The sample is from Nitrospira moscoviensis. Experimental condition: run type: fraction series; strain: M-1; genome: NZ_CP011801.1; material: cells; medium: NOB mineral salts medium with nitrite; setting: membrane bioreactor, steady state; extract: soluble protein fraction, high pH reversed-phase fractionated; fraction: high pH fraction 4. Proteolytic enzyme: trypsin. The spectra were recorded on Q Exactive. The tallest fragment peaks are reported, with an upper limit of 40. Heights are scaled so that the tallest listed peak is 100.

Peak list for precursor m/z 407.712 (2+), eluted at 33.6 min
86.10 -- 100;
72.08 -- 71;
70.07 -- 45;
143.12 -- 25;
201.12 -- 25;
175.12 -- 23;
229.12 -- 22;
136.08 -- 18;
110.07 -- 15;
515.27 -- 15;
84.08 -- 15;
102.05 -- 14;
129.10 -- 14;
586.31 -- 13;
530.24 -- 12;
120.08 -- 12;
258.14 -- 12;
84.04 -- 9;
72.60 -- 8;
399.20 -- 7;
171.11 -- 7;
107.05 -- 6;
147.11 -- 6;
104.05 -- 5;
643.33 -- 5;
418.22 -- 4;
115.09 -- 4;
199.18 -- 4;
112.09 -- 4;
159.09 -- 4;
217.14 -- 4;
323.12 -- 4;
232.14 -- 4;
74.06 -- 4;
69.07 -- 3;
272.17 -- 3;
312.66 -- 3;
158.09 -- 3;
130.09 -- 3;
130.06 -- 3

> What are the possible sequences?
1. VEAPWGR (99%)

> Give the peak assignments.
70.07 = immonium P, 72.08 = immonium V, 84.04 = immonium E-H2O, 102.05 = immonium E, 112.09 = immonium R-NH3, 158.09 = y_1-NH3, 159.09 = immonium W, 175.12 = y_1, 201.12 = a_2, 229.12 = b_2, 232.14 = y_2, 258.14 = y_4²⁺, 399.20 = precursor-NH3²⁺, 418.22 = y_3, 515.27 = y_4, 586.31 = y_5

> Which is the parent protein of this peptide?
Purine catabolism protein PucG (pucG, A0A0K2G960), residues 112 to 118.

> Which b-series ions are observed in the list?
b2.